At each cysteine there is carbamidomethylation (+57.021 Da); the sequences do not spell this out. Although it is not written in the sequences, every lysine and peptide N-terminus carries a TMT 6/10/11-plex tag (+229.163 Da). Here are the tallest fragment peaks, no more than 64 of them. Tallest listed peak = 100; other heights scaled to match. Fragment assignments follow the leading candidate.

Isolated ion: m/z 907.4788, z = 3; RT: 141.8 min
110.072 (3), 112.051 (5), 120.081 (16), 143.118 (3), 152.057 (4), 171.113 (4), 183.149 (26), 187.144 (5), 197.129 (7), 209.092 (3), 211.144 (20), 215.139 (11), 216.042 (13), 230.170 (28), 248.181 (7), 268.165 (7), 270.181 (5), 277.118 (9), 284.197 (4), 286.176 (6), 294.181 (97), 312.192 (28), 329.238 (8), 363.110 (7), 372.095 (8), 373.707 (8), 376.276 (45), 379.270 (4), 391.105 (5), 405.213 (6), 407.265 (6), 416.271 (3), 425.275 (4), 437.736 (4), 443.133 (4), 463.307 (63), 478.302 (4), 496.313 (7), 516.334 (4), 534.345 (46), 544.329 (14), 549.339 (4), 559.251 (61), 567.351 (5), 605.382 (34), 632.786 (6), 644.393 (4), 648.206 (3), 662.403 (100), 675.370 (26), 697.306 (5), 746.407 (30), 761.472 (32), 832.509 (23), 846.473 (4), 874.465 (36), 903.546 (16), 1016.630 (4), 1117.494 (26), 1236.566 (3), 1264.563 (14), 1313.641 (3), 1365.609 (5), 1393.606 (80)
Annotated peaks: 376.276 -> y1 +K, 463.307 -> y2 +S, 534.345 -> y3 +A, 605.382 -> y4 +A, 662.403 -> y5 +G, 761.472 -> y6 +V, 832.509 -> y7 +A, 903.546 -> y8 +A, 1016.630 -> y9 +L, 329.238 -> b1 +V, 416.271 -> b2 +S, 544.329 -> b3 +Q, 675.370 -> b4 +M, 746.407 -> b5 +A, 874.465 -> b6 +Q, 1117.494 -> b7 +Y[Phospho], 1264.563 -> b8 +F, 1393.606 -> b9 +E, 644.393 -> y5-H2O, 516.334 -> a3, 846.473 -> a6, 1236.566 -> a8, 1365.609 -> a9, 143.118 -> internal-AV-CO, 171.113 -> internal-AV, 183.149 -> internal-PL-CO, 187.144 -> internal-LT-CO, 197.129 -> internal-LT-H2O, 211.144 -> internal-PL, 215.139 -> internal-LT, 268.165 -> internal-TLA-H2O, 277.118 -> internal-FE, 286.176 -> internal-TLA, 294.181 -> internal-PLT-H2O, 312.192 -> internal-PLT, 363.110 -> internal-Y[Phospho]F-CO, 372.095 -> internal-QY[Phospho], 391.105 -> internal-Y[Phospho]F, 425.275 -> internal-PLTL, 443.133 -> internal-AQY[Phospho], 496.313 -> internal-PLTLA, 567.351 -> internal-PLTLAA, 648.206 -> internal-QY[Phospho]FE, 120.081 -> immonium F, 216.042 -> immonium Y(ph), 230.170 -> tag ion
ID: VSQMAQY[Phospho]FEPLTLAAVGAASK (confidence 99%)
PTMs: phosphorylation on Y7
Molecular formula: C114[13C]8H197N26[15N]2O37PS
Precursor mass error: +3.1 ppm
Intensity explained: 87%
Organism: Homo sapiens
Measured neutral mass: 2719.415 Da
Residues whose order the peaks leave open: P10-T12

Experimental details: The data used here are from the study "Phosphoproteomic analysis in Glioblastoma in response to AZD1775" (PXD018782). Sampled organism(s): Homo sapiens. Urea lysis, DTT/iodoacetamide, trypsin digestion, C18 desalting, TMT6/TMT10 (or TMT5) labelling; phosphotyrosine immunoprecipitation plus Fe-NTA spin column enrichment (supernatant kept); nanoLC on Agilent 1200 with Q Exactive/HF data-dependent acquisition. Sample details: strain: patient-derived xenograft line GBM22; material: glioblastoma xenograft tumour tissue; health: glioblastoma; method: TMT6plex labelling. Digested with trypsin. Fragmentation = HCD.